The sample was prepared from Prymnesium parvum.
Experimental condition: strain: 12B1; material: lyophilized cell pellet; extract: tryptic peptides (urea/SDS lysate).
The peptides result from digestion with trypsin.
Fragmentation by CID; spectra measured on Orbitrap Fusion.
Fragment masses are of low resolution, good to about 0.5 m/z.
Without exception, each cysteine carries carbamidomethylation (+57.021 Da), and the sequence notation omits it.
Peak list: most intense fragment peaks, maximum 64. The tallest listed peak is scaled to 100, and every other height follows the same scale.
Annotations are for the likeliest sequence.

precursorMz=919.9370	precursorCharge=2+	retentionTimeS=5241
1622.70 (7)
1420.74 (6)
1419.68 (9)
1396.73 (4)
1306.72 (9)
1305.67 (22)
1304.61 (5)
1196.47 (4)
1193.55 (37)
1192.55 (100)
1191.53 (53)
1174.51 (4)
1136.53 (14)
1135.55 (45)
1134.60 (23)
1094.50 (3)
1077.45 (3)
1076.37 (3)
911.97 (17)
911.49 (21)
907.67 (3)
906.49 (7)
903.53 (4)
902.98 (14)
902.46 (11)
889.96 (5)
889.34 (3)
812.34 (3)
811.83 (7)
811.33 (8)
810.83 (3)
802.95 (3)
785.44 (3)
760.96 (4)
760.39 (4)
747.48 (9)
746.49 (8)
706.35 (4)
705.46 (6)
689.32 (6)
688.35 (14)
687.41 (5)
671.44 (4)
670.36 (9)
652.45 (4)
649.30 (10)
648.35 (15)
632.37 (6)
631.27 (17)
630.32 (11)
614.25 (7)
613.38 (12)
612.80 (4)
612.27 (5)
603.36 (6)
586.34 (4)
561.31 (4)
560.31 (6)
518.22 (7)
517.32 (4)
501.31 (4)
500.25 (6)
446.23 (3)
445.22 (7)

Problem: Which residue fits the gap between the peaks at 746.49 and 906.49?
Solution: The residue matching the gap of 160.00 is cysteine (C) with carbamidomethylation, residue mass 160.03.

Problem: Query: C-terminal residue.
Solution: Lysine (K).

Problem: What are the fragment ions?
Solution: 560.31 y5, 746.49 y7 +SV, 906.49 y8 +C, 1134.60 y10 +PM, 1191.53 y11 +G, 1304.61 y12 +L, 760.39 y14++ +TN, 648.35 b6, 705.46 b7 +G, 1174.51 y11-NH3, 517.32 b5-H2O, 518.22 b5-NH3, 630.32 b6-H2O, 631.27 b6-NH3, 687.41 b7-H2O, 688.35 b7-NH3, 785.44 b8-NH3, 632.37 b6-NH3 M+1, 689.32 b7-NH3 M+1, 907.67 y8 M+1

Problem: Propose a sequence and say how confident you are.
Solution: FATTNLGPMCSVDNLAK, 99%